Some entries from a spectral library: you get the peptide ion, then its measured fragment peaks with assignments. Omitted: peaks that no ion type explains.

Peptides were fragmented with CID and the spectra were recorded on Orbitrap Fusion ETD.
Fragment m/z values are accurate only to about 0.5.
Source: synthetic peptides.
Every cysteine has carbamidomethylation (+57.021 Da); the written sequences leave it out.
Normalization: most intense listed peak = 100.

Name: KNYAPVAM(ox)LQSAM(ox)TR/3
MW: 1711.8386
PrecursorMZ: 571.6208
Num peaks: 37
276.15 15 y2
355.23 12 y6^2
372.73 10 b7^2
411.85 29 y7^2
423.15 21 y3
446.21 50 b8^2
460.18 10 b4-NH3
477.17 77 b4
478.23 19 b4 13C
485.39 29 y8^2
494.24 85 y4
495.18 20 y4 13C
502.73 59 b9^2
520.94 25 y9^2
565.62 22 precursor-H2O^3
581.26 100 y5
582.19 30 y5 13C
610.38 84 b11^2
618.99 58 y11^2
656.33 30 b6-NH3
657.30 11 b6-NH3 13C
673.36 25 b6
674.27 12 b6 13C
691.27 16 y6-H2O
709.28 75 y6
710.37 30 y6 13C
719.54 26 b13^2
744.34 30 b7
745.33 15 b7 13C
770.08 15 b14^2
792.95 10 y14^2
805.33 9 y7-NH3
822.32 31 y7
823.36 13 y7 13C
891.37 39 b8
892.37 23 b8 13C
1004.47 12 b9
Estimated confidence: 99%

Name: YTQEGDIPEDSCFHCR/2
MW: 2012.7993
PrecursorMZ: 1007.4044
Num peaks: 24
472.14 4 y3
619.30 4 y4
676.33 4 b6-H2O
694.19 11 b6
695.24 5 b6 13C
789.26 12 b7-H2O
807.31 18 b7
808.25 4 b7 13C
811.36 3 y13^2
866.34 25 y6
867.26 17 y6 13C
875.35 6 y14^2
963.39 5 y7-H2O
981.26 6 y7
998.65 8 precursor-H2O^2
1148.42 4 b10
1189.43 4 y9-H2O
1190.53 3 y9-H2O 13C
1207.44 100 y9
1208.38 56 y9 13C
1320.50 16 y10
1321.52 13 y10 13C
1492.49 8 y12
1493.61 3 y12 13C
Estimated confidence: 99%

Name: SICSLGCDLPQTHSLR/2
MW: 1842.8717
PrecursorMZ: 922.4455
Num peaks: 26
375.24 8 y3
512.26 10 y4
543.25 5 b5-H2O
613.38 13 y5
642.44 5 y11^2
741.42 9 y6
742.34 9 y13^2
813.57 10 y14-H2O^2
822.41 36 y14^2
838.42 100 y7
839.38 19 y7 13C
875.28 4 b8-H2O
913.53 27 precursor-H2O^2
951.47 47 y8
952.46 10 y8 13C
988.42 8 b9-H2O
1006.46 10 b9
1066.44 17 y9
1067.38 6 y9 13C
1226.54 14 y10
1283.54 45 y11
1284.60 8 y11 13C
1396.67 5 y12
1469.54 10 b13
1483.74 5 y13
1669.63 8 b15
Estimated confidence: 99%

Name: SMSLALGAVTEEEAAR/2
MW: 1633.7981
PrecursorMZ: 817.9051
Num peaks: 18
446.23 11 y4
472.21 19 b5-H2O
603.32 13 b6
642.29 10 b7-H2O
704.27 28 y6
705.28 16 y6 13C
713.30 21 b8-H2O
805.31 48 y7
809.04 100 precursor-H2O^2
830.50 11 b9
904.36 31 y8
905.39 20 y8 13C
931.45 11 b10
975.43 18 y9
1032.48 62 y10
1033.43 33 y10 13C
1145.55 20 y11
1146.58 11 y11 13C
Estimated confidence: 99%

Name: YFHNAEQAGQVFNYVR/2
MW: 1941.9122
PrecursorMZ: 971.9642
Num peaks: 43
430.15 7 b3-H2O
437.14 4 y3
448.11 9 b3
551.29 12 y4
562.17 8 b4
633.43 12 b5
698.29 31 y5
699.28 8 y5 13C
762.29 16 b6
779.29 4 y6-H2O
797.43 21 y6
798.53 4 y6 13C
816.98 100 y14^2
873.39 6 b7-NH3
890.37 24 b7
891.29 5 b7 13C
907.44 4 y7-H2O
908.46 6 y7-NH3
925.49 11 y7
926.45 4 y7 13C
961.32 19 b8
982.47 44 y8
983.46 8 y8 13C
1018.43 6 b9
1053.45 40 y9
1054.55 8 y9 13C
1146.47 12 b10
1164.64 4 y10-NH3
1181.50 30 y10
1182.52 8 y10 13C
1245.49 25 b11
1246.61 7 b11 13C
1293.56 3 y11-NH3
1310.56 34 y11
1311.62 10 y11 13C
1381.61 34 y12
1382.69 6 y12 13C
1392.61 10 b12
1495.69 27 y13
1496.73 6 y13 13C
1506.58 5 b13
1669.68 5 b14
1768.73 9 b15
Estimated confidence: 99%